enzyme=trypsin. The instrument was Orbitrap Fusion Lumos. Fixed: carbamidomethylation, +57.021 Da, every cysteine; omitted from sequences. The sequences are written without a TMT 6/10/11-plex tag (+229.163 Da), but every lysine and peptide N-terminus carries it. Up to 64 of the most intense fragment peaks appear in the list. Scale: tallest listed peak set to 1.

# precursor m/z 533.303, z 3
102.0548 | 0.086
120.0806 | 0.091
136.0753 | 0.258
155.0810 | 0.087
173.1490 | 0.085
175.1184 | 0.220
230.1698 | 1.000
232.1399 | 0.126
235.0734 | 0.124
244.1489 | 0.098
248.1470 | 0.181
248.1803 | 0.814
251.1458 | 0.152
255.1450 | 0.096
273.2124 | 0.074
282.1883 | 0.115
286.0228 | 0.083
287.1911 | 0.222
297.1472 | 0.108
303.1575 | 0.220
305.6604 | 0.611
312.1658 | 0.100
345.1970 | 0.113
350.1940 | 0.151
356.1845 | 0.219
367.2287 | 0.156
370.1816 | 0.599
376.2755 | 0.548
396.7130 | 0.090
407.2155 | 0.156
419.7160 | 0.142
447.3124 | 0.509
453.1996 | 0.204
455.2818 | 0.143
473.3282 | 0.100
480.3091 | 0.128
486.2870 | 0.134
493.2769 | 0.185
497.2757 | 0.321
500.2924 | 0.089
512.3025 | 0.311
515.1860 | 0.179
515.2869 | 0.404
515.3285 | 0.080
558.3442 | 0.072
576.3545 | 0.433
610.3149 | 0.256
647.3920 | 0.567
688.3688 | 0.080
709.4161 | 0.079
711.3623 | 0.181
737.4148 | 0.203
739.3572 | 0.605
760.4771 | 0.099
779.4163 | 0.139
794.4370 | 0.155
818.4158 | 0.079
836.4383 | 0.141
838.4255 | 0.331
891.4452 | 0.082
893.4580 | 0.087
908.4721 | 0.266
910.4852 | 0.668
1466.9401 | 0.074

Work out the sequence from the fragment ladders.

The 3+ precursor ion, m/z 533.303, has neutral mass 1596.887 Da.

y series, C-terminal end first, starting from the mass of water plus a proton (19.018):
y1 376.2755: +357.2577 = K(+229.16)
y2 447.3124: +71.0369 = A
y3 576.3545: +129.0421 = E
y4 647.3920: +71.0375 = A
y5 760.4771: +113.0851 = L/I
End of the y ladder to MH+: 837.42 = a gap of unknown composition

b ions read from the N-terminal end; the starting point is a proton (1.007):
b1 367.2287: +366.2214 = H with the terminal +229.16
b3 610.3149: +243.0862 = a gap, perhaps D + Q, or E + N, or G + W
b4 739.3572: +129.0423 = E
b5 838.4255: +99.0683 = V

Combined: H(243.0862 Da)EVLAEAK. These steps give only the mass of each gap. L = Leu or Ile.

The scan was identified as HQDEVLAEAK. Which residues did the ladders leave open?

The gap of 243.0862 is QD, calculated 243.086.
Whole peptide: calculated 1596.888 Da, measured 1596.887.

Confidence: 99%
Ion assignments: 102.0548 [immonium E], 230.1698 [intact tag], 248.1470 [b2^2], 297.1472 [b3-NH3^2], 305.6604 [b3^2], 367.2287 [b1], 370.1816 [b4^2], 376.2755 [y1], 419.7160 [b5^2], 447.3124 [y2], 486.2870 [y7-NH3^2], 558.3442 [y3-H2O], 576.3545 [y3], 610.3149 [b3], 647.3920 [y4], 711.3623 [a4], 739.3572 [b4], 760.4771 [y5], 838.4255 [b5]